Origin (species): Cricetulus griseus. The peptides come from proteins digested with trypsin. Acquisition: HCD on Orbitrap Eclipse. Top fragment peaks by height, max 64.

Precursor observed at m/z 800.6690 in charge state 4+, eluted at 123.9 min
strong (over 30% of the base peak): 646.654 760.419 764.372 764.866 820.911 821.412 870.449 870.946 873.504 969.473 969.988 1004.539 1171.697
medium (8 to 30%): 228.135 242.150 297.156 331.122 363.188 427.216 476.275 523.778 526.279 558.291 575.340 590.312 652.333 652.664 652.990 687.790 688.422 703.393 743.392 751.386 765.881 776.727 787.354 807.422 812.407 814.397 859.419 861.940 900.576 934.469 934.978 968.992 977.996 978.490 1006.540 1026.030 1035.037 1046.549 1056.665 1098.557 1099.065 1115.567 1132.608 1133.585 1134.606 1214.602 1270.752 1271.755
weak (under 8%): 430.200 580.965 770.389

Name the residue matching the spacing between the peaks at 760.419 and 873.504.
For a gap of 113.085, the match is leucine or isoleucine (L/I), with residue mass 113.084.

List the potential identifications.
SLDKNNDGKIEPSEIVQSLQMLGLNLSEK (confidence 99%)

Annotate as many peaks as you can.
int(VQ) 228.135 | int(LQ) 242.150 | y3 363.188 | b4-NH3 427.216 | y4 476.275 | b5 558.291 | y5 590.312 | b18³⁺ 652.333 | b18³⁺ isotope 652.664 | y6 703.393 | y7-NH3 743.392 | y7 760.419 | b14²⁺ 764.372 | b7 787.354 | b15-NH3²⁺ 812.407 | b15²⁺ 820.911 | b15²⁺ isotope 821.412 | b16-NH3²⁺ 861.940 | b16²⁺ 870.449 | b16²⁺ isotope 870.946 | y8 873.504 | b17²⁺ 934.469 | b17²⁺ isotope 934.978 | b18-H2O²⁺ 968.992 | b18-NH3²⁺ 969.473 | b18²⁺ 977.996 | b18²⁺ isotope 978.490 | y9 1004.539 | b19-NH3²⁺ 1026.030 | b20²⁺ 1098.557 | b20²⁺ isotope 1099.065 | y10-NH3 1115.567 | y10 1132.608 | b11 1214.602

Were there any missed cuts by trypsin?
Missed cleavage count: 2; located after K4 and K9.

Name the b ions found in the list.
b5, b7, b11, b14, b15, b16, b17, b18 and b20.

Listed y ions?
y3, y4, y5, y6, y7, y8, y9 and y10.

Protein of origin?
Mitochondrial adenyl nucleotide antiporter SLC25A24 (Slc25a24, A0A8C2MCZ0), residues 97 to 125; it is shared, with other genes numbering 1.